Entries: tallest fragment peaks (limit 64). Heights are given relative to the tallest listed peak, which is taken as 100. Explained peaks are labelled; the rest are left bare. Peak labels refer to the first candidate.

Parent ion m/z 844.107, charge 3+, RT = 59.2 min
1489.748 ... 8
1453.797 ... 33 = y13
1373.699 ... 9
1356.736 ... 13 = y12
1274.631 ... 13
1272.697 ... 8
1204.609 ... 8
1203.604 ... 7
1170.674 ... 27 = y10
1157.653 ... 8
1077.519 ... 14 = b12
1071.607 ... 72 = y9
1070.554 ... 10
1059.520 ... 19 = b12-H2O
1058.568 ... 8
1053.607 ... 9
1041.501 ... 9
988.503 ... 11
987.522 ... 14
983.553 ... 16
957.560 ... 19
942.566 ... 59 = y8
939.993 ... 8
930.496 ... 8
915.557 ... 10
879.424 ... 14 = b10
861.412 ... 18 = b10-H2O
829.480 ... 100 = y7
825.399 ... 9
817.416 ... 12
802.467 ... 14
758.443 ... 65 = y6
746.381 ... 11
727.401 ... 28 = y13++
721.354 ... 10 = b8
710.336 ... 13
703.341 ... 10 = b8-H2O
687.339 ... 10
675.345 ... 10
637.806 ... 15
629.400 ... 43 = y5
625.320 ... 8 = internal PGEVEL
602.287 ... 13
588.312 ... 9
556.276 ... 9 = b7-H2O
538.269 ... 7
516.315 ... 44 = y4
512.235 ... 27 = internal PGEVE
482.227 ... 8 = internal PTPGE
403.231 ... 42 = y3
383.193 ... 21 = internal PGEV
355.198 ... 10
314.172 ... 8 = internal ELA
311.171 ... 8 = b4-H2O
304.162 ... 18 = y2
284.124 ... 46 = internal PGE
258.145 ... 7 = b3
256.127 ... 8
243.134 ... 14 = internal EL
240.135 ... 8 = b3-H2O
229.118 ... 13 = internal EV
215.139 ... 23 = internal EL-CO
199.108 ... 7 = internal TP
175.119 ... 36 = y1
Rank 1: AVSAGTSFGTPTPGEVELAELIVER (99%)
Calculated mass: 2529.2962 Da | Matched intensity: 73% | Backbone bonds with an ion: 15 of 24 | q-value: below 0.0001 | Source protein: Glutamate-1-semialdehyde 2,1-aminomutase (hemL, Q0RS03) | Protein positions: 86-110 | Protein's organism: Frankia alni | Precursor neutral mass: 2529.299 Da | Order not shown by the fragments: A1-S3, A4-F8, G9-T10, P11-T12, G14-E15

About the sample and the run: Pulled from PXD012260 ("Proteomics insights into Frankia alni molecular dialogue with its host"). This one is from Frankia alni ACN14a. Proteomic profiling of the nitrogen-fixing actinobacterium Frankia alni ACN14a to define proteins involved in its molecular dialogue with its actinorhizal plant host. Experimental condition: strain: ACN14a. The protein sample was treated with trypsin for digestion. Acquired on Q Exactive.